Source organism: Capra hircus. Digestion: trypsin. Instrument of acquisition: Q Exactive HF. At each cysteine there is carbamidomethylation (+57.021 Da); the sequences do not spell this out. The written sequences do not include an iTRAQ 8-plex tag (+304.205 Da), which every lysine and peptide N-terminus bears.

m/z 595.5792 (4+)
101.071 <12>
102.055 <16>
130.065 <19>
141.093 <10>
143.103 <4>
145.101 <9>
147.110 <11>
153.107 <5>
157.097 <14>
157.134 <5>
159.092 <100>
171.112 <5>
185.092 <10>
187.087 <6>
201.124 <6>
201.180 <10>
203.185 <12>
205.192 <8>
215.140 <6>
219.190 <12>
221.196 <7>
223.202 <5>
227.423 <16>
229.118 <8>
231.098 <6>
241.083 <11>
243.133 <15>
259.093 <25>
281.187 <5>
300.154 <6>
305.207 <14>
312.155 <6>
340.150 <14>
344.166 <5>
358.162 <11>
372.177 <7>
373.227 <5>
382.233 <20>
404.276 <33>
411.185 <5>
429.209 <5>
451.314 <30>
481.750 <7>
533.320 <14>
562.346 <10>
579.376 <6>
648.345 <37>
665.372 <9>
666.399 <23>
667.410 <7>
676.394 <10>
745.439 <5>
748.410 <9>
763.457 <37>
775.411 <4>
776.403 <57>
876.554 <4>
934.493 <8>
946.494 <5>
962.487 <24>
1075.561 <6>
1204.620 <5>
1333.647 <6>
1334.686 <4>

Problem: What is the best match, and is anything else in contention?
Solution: VEDQWLEEVALPSQK
Confidence in the match: 99%
Alternative assignments: none

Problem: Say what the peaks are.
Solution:
451.31,y_1
579.38,y_2
666.40,y_3
763.46,y_4
382.23,y_4^2+
876.55,y_5
404.28,b_1
533.32,b_2
648.35,b_3
776.40,b_4
962.49,b_5
1075.56,b_6
1204.62,b_7
1333.65,b_8
562.35,y_2-NH3
745.44,y_4-H2O
373.23,y_4-H2O^2+
748.41,a_4
934.49,a_5
157.10,int. PS-CO
171.11,int. VA
185.09,int. PS
229.12,int. EV
243.13,int. LE
259.09,int. EE
300.15,int. EVA
429.21,int. WLE
101.07,immonium Q
102.06,immonium E
159.09,immonium W

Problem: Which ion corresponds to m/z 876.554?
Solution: m/z 876.554, ion y_5, the last 5 residues (LPSQK), charge 1+.

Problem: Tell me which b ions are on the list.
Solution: b1, b2, b3, b4, b5, b6, b7 and b8.

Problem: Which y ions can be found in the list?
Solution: y1, y2, y3, y4 and y5.

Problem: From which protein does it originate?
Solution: A kinase-anchoring proteins AKAP-5 and AKAP-12 calmodulin (CaM)-binding domain-containing protein (A0A8C2RUV9), residues 1548 to 1562 (other genes whose proteins hold it: 3).